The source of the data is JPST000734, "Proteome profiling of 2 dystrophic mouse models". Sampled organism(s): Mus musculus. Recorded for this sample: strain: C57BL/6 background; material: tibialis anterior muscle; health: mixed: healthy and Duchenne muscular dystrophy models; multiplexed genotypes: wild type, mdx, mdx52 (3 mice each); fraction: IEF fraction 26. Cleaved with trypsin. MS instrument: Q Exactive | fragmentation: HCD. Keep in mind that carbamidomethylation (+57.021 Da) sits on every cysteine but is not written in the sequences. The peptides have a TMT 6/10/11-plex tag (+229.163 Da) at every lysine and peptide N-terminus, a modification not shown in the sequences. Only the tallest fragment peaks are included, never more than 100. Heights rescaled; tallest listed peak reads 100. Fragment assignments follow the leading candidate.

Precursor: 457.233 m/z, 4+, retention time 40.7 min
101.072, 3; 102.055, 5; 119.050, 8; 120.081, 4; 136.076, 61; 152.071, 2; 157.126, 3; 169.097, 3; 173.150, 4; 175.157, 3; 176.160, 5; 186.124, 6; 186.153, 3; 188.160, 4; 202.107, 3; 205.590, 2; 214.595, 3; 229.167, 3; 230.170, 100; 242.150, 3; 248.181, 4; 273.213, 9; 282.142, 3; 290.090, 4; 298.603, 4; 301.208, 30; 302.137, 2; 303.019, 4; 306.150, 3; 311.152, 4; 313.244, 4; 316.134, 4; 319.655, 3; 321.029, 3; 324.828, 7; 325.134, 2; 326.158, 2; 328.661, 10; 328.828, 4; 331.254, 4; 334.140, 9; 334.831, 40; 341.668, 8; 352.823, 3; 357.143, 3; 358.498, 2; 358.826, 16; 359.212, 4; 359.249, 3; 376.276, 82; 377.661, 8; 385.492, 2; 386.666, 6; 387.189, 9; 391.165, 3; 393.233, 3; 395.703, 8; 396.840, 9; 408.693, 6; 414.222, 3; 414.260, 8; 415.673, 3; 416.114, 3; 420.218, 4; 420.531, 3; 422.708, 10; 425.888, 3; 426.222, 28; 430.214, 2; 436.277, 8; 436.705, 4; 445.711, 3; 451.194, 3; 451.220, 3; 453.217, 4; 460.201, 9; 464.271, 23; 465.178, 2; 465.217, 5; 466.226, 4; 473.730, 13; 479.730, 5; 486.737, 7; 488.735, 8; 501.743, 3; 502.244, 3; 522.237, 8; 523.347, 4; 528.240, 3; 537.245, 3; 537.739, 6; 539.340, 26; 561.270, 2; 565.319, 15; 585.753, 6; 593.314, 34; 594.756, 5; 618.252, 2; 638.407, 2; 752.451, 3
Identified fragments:
376.276	y1
539.340	y2
638.407	y3
752.451	y4
453.217	y5^2
301.208	b1
464.271	b2
593.314	b3
359.249	y1-NH3
273.213	a1
436.277	a2
565.319	a3
101.072	imm Q
102.055	imm E
136.076	imm Y
230.170	cleaved tag
Hits:
  AYELQSDNVYK, carrying a calcium ion in place of two protons (+37.947 Da) at an undetermined site (90%)